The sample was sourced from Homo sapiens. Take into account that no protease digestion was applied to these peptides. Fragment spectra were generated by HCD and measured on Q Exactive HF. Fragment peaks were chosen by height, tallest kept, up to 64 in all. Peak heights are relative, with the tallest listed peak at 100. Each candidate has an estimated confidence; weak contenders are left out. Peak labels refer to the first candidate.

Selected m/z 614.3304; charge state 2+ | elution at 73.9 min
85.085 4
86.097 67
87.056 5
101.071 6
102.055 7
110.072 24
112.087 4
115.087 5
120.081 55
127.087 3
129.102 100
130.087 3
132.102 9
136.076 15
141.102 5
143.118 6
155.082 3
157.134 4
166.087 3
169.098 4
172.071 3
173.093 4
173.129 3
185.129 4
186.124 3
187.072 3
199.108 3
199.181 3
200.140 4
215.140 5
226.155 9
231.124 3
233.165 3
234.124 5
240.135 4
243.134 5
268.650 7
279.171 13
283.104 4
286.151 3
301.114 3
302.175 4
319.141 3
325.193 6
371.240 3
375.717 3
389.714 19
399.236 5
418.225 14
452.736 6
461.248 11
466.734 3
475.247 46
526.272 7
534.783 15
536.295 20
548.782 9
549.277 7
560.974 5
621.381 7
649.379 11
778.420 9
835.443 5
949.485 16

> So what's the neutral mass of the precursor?
1226.646 Da, i.e. (m/z − 1.00728) × 2.

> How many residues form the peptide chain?
Length: 10 residues.

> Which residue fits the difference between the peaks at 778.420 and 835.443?
Gap: 57.023 | Match: glycine (G) | Residue mass: 57.021

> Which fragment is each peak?
86.097 is Imm-L/I; 87.056 is Imm-N; 102.055 is Imm-E; 110.072 is Imm-H; 112.087 is Imm-R-NH3; 120.081 is Imm-F; 132.102 is y1; 172.071 is int(GN); 187.072 is int(EG); 215.140 is int(EL-CO); 243.134 is int(EL); 279.171 is y2; 283.104 is int(EGN-H2O); 286.151 is b2; 301.114 is int(EGN); 319.141 is int(GNF); 325.193 is b5^2; 371.240 is a3; 389.714 is b6^2; 399.236 is b3; 418.225 is b7^2; 466.734 is b8-NH3^2; 475.247 is b8^2; 536.295 is b4; 548.782 is b9^2; 621.381 is a5; 649.379 is b5; 778.420 is b6; 835.443 is b7; 949.485 is b8

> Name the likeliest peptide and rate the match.
1. RELHLEGNFL (confidence 99%)